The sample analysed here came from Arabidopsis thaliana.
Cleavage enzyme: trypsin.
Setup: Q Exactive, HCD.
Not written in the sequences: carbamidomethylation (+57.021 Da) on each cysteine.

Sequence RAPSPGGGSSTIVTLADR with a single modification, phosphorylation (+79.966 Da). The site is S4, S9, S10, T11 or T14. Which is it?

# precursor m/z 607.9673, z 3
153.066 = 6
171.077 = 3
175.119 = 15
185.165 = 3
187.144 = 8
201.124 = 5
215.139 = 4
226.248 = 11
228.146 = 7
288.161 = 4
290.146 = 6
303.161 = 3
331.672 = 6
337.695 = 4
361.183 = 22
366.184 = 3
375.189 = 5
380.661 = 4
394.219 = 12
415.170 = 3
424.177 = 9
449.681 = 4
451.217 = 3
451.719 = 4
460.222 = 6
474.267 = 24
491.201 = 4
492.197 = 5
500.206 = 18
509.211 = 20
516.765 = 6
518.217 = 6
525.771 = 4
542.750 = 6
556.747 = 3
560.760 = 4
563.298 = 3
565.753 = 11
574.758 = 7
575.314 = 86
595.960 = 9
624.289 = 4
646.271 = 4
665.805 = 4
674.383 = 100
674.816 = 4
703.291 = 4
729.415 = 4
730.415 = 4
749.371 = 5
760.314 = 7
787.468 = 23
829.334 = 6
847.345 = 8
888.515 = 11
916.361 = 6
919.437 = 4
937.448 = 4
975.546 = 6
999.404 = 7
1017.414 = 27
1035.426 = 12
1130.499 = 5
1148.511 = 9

Looking at b8++ at 380.661, b4 at 492.197 and b8 at 760.314, the match is with S4, not with S9. The ions b9++ at 424.177, b8 at 760.314 and b9 at 847.345 fit S4 and not S10. Ion evidence (b9++ at 424.177, b9 at 847.345 and y8 at 888.515) fits S4, not T11. The site turns out to be S4: RAPS(ph)PGGGSSTIVTLADR.

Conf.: 0.99
Ions assigned: y1 = 175.119, y2 = 290.146, y3 = 361.183, y4 = 474.267, y5 = 575.314, y5++ = 288.161, y6 = 674.383, y6++ = 337.695, y7 = 787.468, y8 = 888.515, y9 = 975.546, b2 = 228.146, b4 = 492.197, b6 = 646.271, b7 = 703.291, b8 = 760.314, b8++ = 380.661, b9 = 847.345, b9++ = 424.177, b11 = 1035.426, b11++ = 518.217, b12 = 1148.511, b12++ = 574.758, b13++ = 624.289, b14++ = 674.816, b4-H3PO4 = 394.219, b7-H3PO4++ = 303.161, b8-H3PO4++ = 331.672, b9-H3PO4 = 749.371, b9-H2O = 829.334, b9-H3PO4++ = 375.189, b9-H2O++ = 415.170, b10-H2O = 916.361, b11-H3PO4 = 937.448, b11-H2O = 1017.414, b11-H2O++ = 509.211, b12-H2O = 1130.499, b12-H3PO4++ = 525.771, b12-H2O++ = 565.753, b14-H2O++ = 665.805, internal TI-CO = 187.144, internal VT = 201.124, internal TI = 215.139